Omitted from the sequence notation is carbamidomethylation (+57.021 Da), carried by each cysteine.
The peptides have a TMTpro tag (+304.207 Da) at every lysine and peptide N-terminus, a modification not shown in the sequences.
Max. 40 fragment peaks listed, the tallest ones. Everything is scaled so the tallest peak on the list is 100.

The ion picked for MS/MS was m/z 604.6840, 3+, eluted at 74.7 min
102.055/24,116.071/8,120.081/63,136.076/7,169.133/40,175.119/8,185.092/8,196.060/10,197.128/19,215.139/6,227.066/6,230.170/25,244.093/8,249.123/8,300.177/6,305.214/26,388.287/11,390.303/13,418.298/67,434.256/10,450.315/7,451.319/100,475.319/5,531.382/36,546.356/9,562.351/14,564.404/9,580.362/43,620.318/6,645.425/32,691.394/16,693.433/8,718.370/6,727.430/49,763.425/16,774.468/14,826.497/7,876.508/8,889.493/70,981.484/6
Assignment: LLNEDPVFEK (prob. 0.50) or ILNEDPVFEK (prob. 0.50)
Interpreted peaks, taking the likeliest candidate: 451.32 is y1+, 580.36 is y2+, 727.43 is y3+, 826.50 is y4+, 418.30 is b1+, 531.38 is b2+, 645.43 is b3+, 774.47 is b4+, 889.49 is b5+, 562.35 is y2-H2O+, 390.30 is a1+, 169.13 is int PV-CO, 197.13 is int PV, 244.09 is int NE, 102.06 is imm(E), 120.08 is imm(F), 305.21 is tag ion

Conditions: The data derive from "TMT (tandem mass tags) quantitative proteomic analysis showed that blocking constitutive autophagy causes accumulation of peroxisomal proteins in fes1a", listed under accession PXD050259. Derived from Arabidopsis thaliana. Sample conditions: material: seedlings; medium: MS solid medium. Proteolytic enzyme: trypsin. Spectra were recorded on Q Exactive HF using HCD fragmentation.